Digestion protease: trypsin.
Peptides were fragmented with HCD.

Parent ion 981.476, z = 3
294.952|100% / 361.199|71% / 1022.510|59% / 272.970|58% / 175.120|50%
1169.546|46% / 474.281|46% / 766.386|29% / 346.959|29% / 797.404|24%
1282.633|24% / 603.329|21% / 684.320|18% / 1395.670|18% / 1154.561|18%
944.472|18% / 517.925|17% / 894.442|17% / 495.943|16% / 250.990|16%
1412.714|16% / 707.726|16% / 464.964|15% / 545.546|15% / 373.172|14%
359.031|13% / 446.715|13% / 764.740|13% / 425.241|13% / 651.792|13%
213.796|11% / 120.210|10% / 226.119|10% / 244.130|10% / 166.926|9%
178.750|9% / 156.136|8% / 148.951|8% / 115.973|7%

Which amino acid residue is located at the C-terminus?
Arginine, written R.

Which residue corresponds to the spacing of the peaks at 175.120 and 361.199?
Between the peaks lies a gap of 186.079, matching tryptophan (W), for which the residue mass is 186.079.

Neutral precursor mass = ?
Neutral mass = 3 × (m/z − 1.00728) = 2941.406 Da.

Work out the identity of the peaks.
y1 +R (175.120), y2 +W (361.199), y3 +I (474.281), y4 +E (603.329), y5 +Y (766.386), y6 +Q (894.442), y7 +Q (1022.510), y8 +M[+15.9949] (1169.546), y9 +L (1282.633), b2 +DK (244.130), b3 +E (373.172), b6 +PDV (684.320), b7 +L (797.404), b8 +F (944.472), b2-18 (226.119), int PDVL (425.241)

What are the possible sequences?
DKEPDVLFVGDSMVQLM[+15.9949]QQYEIWR
Certainty: almost certain

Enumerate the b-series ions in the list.
b2, b3, b6, b7 and b8.